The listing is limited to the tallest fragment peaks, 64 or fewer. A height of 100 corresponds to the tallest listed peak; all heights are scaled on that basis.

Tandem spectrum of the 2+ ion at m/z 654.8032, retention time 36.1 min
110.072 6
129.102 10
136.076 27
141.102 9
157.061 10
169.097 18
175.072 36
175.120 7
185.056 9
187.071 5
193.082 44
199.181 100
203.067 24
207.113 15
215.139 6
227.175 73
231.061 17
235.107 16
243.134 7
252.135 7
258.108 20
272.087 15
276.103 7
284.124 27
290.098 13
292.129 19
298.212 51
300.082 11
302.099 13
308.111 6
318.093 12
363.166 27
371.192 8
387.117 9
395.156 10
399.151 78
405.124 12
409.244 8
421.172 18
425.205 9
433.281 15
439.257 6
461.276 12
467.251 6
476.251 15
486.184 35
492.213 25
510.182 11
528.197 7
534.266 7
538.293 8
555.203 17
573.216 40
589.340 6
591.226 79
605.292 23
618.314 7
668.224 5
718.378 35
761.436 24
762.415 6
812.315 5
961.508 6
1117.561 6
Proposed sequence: LIAYQEPADDSS
Confidence in the match: 0.99
Runners-up: none in contention
Elemental formula: C56H85N13O23
Calculated mass: 1307.5881 Da
Precursor mass error: +2.8 ppm
Share of listed intensity explained: 78%
Bond coverage: 7 of 11
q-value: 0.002
Protein: Stimulator of interferon genes protein (STING1, Q86WV6)
Protein positions: 311-322
Taxon: Homo sapiens
Precursor neutral mass: 1307.592 Da
Cleavage: one end was not made by the enzyme
Residues whose order the peaks leave open: P7-D9
Fragment assignments:
136.076 → immonium Y
141.102 → int PA-CO
169.097 → int PA
175.072 → y2-H2O
185.056 → int DS-H2O
187.071 → int AD
193.082 → y2
199.181 → a2
203.067 → int DS
207.113 → int AY-CO
227.175 → b2
231.061 → int DD
235.107 → int AY
258.108 → int QE
284.124 → int PAD
290.098 → y3-H2O
292.129 → int YQ
298.212 → b3
300.082 → int DDS-H2O
302.099 → int ADD
308.111 → y3
318.093 → int DDS
363.166 → int AYQ
399.151 → int PADD
405.124 → y4-H2O
421.172 → int YQE
433.281 → a4
461.276 → b4
476.251 → int IAYQ
486.184 → int PADDS
492.213 → int AYQE
573.216 → y6-H2O
589.340 → b5
591.226 → y6
718.378 → b6

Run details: Source species: Homo sapiens. Digestion of the proteins employed trypsin. Instrument: Q Exactive (fragmentation by HCD).